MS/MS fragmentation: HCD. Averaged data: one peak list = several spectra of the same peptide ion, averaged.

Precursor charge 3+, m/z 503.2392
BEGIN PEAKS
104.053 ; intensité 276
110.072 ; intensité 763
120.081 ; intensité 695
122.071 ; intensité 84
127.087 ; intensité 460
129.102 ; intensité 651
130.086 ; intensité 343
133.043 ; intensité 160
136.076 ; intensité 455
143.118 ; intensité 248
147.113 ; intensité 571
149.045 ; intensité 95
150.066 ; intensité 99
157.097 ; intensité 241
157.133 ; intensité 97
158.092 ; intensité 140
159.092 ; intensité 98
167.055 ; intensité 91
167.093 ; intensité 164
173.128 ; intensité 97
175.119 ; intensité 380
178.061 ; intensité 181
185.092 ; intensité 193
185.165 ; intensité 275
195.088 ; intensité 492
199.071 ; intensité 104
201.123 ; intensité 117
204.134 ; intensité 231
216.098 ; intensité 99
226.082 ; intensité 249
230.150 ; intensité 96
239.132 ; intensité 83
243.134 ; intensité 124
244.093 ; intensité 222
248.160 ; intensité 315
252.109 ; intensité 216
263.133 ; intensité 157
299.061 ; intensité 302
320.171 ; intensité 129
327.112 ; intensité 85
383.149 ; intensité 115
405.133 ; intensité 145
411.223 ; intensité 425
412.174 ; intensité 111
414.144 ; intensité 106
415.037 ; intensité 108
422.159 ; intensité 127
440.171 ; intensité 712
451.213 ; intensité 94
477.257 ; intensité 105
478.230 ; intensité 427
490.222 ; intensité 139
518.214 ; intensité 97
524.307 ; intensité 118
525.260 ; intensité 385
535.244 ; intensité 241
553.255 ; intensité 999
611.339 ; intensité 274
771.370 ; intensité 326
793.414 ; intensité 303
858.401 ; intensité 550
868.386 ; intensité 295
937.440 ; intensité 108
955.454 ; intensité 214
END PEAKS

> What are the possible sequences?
{"GHGMGIPSC[+57.0215]SIYTK": 0.99}

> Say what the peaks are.
mz,ion
104.05,M immonium
110.07,H immonium
129.10,y1-H2O
130.09,y1-NH3
133.04,C(cam) immonium
136.08,Y immonium
147.11,y1
157.10,int(PS-CO)
167.09,a2
173.13,int(SI-CO)
185.09,int(PS)
195.09,b2
201.12,int(SI)
230.15,y2-H2O
248.16,y2
252.11,b3
383.15,b4
411.22,y3
412.17,a5
422.16,b5-H2O
440.17,b5
478.23,y8^2
524.31,y4
525.26,a6
535.24,b6-H2O
553.26,b6
611.34,y5
771.37,y6
858.40,y7
937.44,y8-H2O
955.45,y8

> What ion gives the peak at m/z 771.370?
m/z 771.370 = y6; the last 6 residues (CSIYTK), charge 1+.

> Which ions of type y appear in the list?
y1, y2, y3, y4, y5, y6, y7 and y8.

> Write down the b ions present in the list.
b2, b3, b4, b5 and b6.